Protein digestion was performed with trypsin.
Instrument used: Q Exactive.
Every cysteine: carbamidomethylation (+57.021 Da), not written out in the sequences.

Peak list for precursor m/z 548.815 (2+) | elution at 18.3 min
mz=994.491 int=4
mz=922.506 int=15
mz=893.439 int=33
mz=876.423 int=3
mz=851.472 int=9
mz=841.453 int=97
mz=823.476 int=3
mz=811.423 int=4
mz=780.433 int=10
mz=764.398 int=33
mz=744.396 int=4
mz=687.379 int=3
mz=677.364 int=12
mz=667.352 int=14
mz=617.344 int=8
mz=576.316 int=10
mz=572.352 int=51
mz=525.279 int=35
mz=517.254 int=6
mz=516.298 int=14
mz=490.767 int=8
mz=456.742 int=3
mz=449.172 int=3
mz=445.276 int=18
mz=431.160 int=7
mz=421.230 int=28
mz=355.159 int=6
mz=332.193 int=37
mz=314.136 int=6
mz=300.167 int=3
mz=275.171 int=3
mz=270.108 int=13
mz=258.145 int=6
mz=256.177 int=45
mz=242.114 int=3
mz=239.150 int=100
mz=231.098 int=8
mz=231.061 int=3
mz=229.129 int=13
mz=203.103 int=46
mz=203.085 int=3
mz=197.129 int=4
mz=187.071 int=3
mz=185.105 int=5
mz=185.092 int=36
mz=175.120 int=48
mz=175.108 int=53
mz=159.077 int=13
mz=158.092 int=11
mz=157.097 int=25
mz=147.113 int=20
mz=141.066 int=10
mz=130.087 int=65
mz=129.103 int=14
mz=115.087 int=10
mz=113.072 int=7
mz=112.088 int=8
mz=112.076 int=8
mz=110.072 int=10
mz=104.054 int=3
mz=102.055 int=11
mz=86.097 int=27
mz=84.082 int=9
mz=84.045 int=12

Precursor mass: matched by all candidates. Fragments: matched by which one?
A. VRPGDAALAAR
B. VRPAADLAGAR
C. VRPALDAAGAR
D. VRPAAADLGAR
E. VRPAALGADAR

Best fit: A
The b and y ion matches total 12 for A, 7 for B, 7 for C, 7 for D and 7 for E.

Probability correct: 99%
Interpreted peaks:
b2-NH3: 239.15
y9: 841.45
y6: 572.35
y1: 175.12
b2: 256.18
b5: 525.28
y9++: 421.23
immonium L/I: 86.10
b10: 922.51
b7: 667.35
int DA-CO: 159.08
int PGD: 270.11
y2-NH3: 229.13
y1-NH3: 158.09
b8: 780.43
b9: 851.47
immonium R-NH3: 112.09
y10-NH3++: 490.77
y8: 744.40
int DA: 187.07
y7: 687.38
y3-NH3: 300.17
a9: 823.48
Likely interfering peptide: TTESTMIGQK (2+), giving y1 147.11, b2 203.10, y2 275.17, y3 332.19, y4 445.28, y5 576.32, y6 677.36, y7 764.40, y8 893.44, y9 994.49